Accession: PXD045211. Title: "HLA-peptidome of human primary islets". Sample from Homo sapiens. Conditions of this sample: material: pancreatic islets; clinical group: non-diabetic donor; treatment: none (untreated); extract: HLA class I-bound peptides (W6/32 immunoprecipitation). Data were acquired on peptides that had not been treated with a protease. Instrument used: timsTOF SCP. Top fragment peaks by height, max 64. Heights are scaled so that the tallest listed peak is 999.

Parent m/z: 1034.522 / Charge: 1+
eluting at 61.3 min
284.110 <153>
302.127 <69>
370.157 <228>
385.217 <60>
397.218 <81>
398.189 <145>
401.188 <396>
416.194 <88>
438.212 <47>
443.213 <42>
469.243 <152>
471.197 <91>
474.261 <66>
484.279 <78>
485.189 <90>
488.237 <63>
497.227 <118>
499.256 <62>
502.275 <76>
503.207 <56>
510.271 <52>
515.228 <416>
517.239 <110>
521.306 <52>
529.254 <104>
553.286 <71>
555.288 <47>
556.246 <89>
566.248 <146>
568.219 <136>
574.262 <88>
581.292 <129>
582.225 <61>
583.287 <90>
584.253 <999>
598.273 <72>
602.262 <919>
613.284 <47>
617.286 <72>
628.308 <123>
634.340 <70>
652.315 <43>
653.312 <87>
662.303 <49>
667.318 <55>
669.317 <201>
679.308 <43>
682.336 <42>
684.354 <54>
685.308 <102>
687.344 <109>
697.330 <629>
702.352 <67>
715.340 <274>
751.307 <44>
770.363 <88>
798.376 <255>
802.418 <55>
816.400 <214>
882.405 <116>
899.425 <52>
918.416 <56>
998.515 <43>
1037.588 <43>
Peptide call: DVWNSITTV (99%)
Mods: none
Chemical formula: C46H71N11O16
Theoretical neutral mass: 1033.5080 Da
Share of listed intensity explained: 53%
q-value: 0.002
Source protein: Ectoderm-neural cortex protein 1 (ENC1, O14682)
Observed mass: 1033.515 Da
Residues whose order the peaks leave open: D1-W3, T8-V9
Matched peaks: 634.34 y6+, 401.19 b3+, 515.23 b4+, 602.26 b5+, 715.34 b6+, 816.40 b7+, 502.28 y5-H2O+, 802.42 y7-H2O+, 497.23 b4-H2O+, 584.25 b5-H2O+, 697.33 b6-H2O+, 798.38 b7-H2O+, 899.43 b8-H2O+, 574.26 a5+, 687.34 a6+